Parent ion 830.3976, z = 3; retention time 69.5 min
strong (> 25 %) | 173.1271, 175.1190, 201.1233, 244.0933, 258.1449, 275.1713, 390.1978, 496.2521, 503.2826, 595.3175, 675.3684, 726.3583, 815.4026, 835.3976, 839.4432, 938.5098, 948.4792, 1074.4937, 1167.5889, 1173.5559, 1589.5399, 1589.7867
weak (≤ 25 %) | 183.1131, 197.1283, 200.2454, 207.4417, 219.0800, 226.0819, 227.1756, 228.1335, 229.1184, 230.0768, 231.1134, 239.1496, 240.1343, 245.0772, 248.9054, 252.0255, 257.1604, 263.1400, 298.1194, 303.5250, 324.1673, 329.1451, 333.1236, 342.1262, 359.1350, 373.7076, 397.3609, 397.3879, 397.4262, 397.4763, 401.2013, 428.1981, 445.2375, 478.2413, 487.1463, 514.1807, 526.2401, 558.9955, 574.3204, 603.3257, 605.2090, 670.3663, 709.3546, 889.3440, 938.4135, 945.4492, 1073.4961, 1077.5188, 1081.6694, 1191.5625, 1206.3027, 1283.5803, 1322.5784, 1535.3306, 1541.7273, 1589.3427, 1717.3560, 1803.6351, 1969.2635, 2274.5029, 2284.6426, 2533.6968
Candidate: SLASHVMLVNDMNELC[Carbamidomethyl]TALDQK (confidence 99%)
Mods: carbamidomethylation on C16; Elemental formula: C103H173N29O36S3; Precursor mass error: -2.0 ppm; Explained intensity: 59%; Cleavages seen: 16 of 21; Species: Schistosoma mansoni; Observed mass: 2488.171 Da
Annotated peaks:
m/z 275.1713: y2+
m/z 390.1978: y3+
m/z 503.2826: y4+
m/z 574.3204: y5+
m/z 675.3684: y6+
m/z 835.3976: y7+
m/z 948.4792: y8+
m/z 1077.5188: y9+
m/z 1191.5625: y10+
m/z 201.1233: b2+
m/z 496.2521: b5+
m/z 595.3175: b6+
m/z 726.3583: b7+
m/z 839.4432: b8+
m/z 938.5098: b9+
m/z 1167.5889: b11+
m/z 1541.7273: b14+
m/z 257.1604: y2-H2O+
m/z 258.1449: y2-NH3+
m/z 1173.5559: y10-H2O+
m/z 183.1131: b2-H2O+
m/z 478.2413: b5-H2O+
m/z 173.1271: a2+
m/z 226.0819: internal-NE-H2O
m/z 229.1184: internal-LD
m/z 230.0768: internal-ND
m/z 244.0933: internal-NE
m/z 324.1673: internal-SHV
m/z 329.1451: internal-VND
m/z 333.1236: internal-C[Carbamidomethyl]TA
m/z 401.2013: internal-TALD

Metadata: Source organism: Schistosoma mansoni. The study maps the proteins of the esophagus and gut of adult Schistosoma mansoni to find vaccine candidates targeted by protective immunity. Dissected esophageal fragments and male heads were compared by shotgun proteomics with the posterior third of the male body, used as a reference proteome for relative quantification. Digested with trypsin.